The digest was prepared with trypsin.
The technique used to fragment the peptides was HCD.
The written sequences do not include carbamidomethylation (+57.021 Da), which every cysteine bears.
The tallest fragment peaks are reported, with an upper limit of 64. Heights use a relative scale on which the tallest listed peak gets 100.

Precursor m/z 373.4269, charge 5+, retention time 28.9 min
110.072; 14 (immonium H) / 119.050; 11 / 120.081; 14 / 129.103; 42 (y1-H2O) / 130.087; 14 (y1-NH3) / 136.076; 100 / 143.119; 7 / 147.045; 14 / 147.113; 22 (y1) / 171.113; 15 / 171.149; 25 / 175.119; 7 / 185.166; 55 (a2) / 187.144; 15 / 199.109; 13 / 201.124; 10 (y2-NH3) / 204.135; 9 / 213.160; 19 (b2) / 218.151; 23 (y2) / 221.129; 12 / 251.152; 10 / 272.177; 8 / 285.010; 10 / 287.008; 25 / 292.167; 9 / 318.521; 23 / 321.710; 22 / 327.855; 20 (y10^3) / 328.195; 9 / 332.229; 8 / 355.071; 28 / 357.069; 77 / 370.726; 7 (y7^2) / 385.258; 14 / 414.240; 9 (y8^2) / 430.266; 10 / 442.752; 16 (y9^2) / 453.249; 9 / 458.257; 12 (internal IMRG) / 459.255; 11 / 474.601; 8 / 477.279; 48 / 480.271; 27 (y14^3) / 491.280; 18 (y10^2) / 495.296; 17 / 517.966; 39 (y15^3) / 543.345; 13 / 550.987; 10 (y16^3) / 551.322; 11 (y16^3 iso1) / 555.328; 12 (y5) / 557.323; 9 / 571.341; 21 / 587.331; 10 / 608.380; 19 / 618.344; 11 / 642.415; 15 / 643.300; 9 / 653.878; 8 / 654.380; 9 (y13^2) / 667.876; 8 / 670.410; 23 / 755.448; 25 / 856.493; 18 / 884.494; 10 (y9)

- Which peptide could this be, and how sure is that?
  IVVIMRGLPGSGKTHVAK - 0.99